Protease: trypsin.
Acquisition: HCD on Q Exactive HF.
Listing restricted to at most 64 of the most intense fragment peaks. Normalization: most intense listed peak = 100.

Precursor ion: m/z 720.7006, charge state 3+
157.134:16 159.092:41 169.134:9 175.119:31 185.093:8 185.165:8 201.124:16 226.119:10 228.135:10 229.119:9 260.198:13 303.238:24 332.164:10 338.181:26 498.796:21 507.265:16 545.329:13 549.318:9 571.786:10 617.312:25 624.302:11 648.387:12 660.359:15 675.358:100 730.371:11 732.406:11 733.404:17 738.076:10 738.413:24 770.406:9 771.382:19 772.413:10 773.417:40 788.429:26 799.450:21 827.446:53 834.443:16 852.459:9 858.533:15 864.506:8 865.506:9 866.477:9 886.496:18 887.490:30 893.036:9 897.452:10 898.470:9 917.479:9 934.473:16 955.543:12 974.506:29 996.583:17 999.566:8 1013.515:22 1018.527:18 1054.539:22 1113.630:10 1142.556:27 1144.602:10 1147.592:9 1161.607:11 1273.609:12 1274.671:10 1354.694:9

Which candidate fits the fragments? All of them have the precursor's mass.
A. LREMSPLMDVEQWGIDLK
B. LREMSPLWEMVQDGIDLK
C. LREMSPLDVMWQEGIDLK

LREMSPLWEMVQDGIDLK, candidate B. How many b and y ions does each candidate match? 4 for A, 13 for B and 4 for C.

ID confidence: near certain, 99%
Fragment assignments:
159.092,imm. W
260.198,y2
507.265,b8²⁺
545.329,y5
571.786,b9²⁺
617.312,b5
660.359,y6
770.406,y7-H2O
771.382,y7-NH3
788.429,y7
799.450,a7
827.446,b7
887.490,y8
1013.515,b8
1018.527,y9
1142.556,b9
1273.609,b10